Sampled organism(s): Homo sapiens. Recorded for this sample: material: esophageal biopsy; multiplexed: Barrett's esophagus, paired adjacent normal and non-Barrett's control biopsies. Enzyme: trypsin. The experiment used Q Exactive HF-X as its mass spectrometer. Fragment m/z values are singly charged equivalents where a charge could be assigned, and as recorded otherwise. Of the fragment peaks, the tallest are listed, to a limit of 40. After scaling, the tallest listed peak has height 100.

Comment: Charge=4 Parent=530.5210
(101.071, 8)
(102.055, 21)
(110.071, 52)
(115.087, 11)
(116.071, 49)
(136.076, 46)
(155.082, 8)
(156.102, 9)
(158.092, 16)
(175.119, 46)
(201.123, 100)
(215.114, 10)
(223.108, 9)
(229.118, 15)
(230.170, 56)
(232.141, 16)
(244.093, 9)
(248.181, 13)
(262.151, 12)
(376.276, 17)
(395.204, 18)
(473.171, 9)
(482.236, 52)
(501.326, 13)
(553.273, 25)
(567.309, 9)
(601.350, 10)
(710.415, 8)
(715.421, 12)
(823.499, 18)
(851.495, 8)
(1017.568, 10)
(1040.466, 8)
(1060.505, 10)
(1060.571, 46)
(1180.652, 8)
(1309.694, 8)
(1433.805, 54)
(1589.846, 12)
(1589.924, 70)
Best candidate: DIIDK(tmt)QHTEQEASYGR [0.99]
PTMs: a TMT 6/10/11-plex tag on K5 | Theoretical neutral mass: 2118.0545 Da | Share of listed intensity explained: 55% | Backbone bonds with an ion: 9 of 15 | From protein: Unconventional myosin-Id (MYO1D, O94832) | Position in protein: 325-340
Assigned peaks: 175.12 -> y1; 232.14 -> y2; 395.20 -> y3; 482.24 -> y4; 553.27 -> y5; 1040.47 -> y9; 229.12 -> b2; 1180.65 -> b8; 1309.69 -> b9; 158.09 -> y1-NH3; 215.11 -> y2-NH3; 201.12 -> a2; 601.35 -> internal DK(tmt)Q; 101.07 -> Q immonium; 102.06 -> E immonium; 110.07 -> H immonium; 136.08 -> Y immonium; 230.17 -> intact tag